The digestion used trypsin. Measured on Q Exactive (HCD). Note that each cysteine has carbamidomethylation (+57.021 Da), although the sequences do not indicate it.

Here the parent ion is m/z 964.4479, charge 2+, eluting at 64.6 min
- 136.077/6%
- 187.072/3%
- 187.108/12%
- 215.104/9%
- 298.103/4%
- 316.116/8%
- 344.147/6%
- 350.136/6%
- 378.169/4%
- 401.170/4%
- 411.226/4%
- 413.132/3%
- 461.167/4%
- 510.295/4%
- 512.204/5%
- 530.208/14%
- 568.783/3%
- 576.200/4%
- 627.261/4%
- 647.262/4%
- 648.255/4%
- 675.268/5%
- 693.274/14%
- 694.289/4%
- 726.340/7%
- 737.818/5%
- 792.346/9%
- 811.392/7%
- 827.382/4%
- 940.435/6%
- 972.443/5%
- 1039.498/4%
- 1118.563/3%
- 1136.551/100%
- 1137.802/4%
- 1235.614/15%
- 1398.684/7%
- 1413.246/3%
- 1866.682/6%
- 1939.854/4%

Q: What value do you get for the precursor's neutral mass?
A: 1926.881 Da, from (m/z − 1.00728) × 2.

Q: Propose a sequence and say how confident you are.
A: DVEGEYVPVEGDEVTYK
Certainty: confident

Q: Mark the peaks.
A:
m/z 136.077: immonium Y
m/z 187.072: internal EG
m/z 187.108: a2
m/z 215.104: b2
m/z 298.103: internal EGE-H2O
m/z 316.116: internal EGE
m/z 344.147: b3
m/z 350.136: internal GEY
m/z 401.170: b4
m/z 411.226: y3
m/z 510.295: y4
m/z 512.204: b5-H2O
m/z 530.208: b5
m/z 568.783: y10 2+
m/z 627.261: internal PVEGDE
m/z 675.268: b6-H2O
m/z 693.274: b6
m/z 792.346: b7
m/z 811.392: y7
m/z 940.435: y8
m/z 1039.498: y9
m/z 1136.551: y10
m/z 1235.614: y11
m/z 1398.684: y12

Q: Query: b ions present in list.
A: b2, b3, b4, b5, b6 and b7.

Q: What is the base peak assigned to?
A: m/z 1136.551 is labelled y10, which refers to the last 10 residues (PVEGDEVTYK), charge 1+.

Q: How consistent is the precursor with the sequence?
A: The expected m/z is 964.4440, making the error +4.0 ppm.